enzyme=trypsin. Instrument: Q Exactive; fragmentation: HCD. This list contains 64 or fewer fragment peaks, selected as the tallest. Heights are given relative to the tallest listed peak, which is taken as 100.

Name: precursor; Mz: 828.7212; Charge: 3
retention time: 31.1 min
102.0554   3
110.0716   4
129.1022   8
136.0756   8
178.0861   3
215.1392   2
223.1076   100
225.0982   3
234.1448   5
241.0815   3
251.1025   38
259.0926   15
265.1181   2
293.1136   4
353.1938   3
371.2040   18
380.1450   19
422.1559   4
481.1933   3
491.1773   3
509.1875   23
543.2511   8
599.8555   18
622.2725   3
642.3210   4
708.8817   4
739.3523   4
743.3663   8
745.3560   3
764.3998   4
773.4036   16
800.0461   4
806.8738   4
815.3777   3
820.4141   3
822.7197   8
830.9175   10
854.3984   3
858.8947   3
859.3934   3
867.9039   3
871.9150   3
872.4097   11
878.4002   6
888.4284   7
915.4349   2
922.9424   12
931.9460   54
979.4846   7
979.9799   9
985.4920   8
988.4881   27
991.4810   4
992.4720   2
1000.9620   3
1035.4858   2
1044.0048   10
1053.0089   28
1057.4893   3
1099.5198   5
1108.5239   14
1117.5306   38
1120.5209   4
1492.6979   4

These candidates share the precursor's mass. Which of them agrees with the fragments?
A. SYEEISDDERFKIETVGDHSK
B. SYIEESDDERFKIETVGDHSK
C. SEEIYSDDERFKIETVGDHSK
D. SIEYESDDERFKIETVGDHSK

A fits best.

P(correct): 99%
Annotation:
234.1448 y2
371.2040 y3
543.2511 y5
642.3210 y6
743.3663 y7
872.4097 y8
985.4920 y9
708.8817 y12^2
773.4036 y13^2
830.9175 y14^2
888.4284 y15^2
931.9460 y16^2
988.4881 y17^2
1053.0089 y18^2
1117.5306 y19^2
745.3560 y19^3
251.1025 b2
380.1450 b3
509.1875 b4
622.2725 b5
806.8738 b13^2
1057.4893 b18^2
129.1022 y1-18
353.1938 y3-18
854.3984 y8-18
764.3998 y13-18^2
922.9424 y16-18^2
979.4846 y17-18^2
979.9799 y17-17^2
1044.0048 y18-18^2
1108.5239 y19-18^2
491.1773 b4-18
223.1076 a2
481.1933 a4
822.7197 parent-18^3
225.0982 int HS
241.0815 int EE-18
259.0926 int EE
265.1181 int YE-28
293.1136 int YE
422.1559 int YEE
102.0554 imm E
110.0716 imm H
136.0756 imm Y